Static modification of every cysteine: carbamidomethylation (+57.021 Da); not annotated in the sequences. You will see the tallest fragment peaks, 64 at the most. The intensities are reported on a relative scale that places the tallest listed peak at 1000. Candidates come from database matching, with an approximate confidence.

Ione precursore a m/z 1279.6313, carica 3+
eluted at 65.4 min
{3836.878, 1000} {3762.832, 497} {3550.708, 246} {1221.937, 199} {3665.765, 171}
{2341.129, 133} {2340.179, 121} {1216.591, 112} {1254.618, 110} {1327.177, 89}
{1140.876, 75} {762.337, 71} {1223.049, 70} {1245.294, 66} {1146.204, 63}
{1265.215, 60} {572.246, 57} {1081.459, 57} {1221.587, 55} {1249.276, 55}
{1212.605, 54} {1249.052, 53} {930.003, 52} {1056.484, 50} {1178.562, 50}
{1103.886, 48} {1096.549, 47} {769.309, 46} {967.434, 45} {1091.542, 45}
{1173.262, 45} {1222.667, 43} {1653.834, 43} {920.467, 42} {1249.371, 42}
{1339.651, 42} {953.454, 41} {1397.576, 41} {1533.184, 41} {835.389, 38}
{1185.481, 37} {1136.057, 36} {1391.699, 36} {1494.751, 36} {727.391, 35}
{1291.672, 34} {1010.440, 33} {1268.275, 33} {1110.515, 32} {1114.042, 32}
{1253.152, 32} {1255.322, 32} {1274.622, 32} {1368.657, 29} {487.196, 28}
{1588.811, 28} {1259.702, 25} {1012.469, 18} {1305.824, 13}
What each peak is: 727.391 b14++, 762.337 y7+, 1056.484 y9+, 1114.042 b22++, 1259.702 b12+, 1291.672 b25++, 1327.177 b26++, 1368.657 y12+, 1588.811 b30++, 2340.179 b23+, 3836.878 parent+
Top candidate: KLFALSIGENSVHGSDSLENAGIEIAQFFTEDEIVG
Confidence: good
Not ruled out: -
Modifications: none | Molecular formula: C170H262N42O59 | Monoisotopic mass: 3835.8792 Da | Explained intensity: 32% | Cleavages seen: 10 of 35 | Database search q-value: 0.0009 | Source protein: Nucleoside diphosphate kinase (ndk, B8GW43) | Organism: Caulobacter vibrioides | Measured neutral mass: 3835.872 Da | Residues the ladder does not order: K1-V12, H13-G14, S15-G22, E31-G36

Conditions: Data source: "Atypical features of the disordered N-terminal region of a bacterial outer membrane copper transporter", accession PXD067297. Taxonomy: Caulobacter vibrioides NA1000. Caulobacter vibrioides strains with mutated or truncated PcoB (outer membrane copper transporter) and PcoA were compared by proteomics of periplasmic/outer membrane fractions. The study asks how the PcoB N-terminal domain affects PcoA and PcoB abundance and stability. Sample conditions: strain: NA1000; medium: PYE. Proteins were subjected to digestion with trypsin. The instrument used was timsTOF Pro.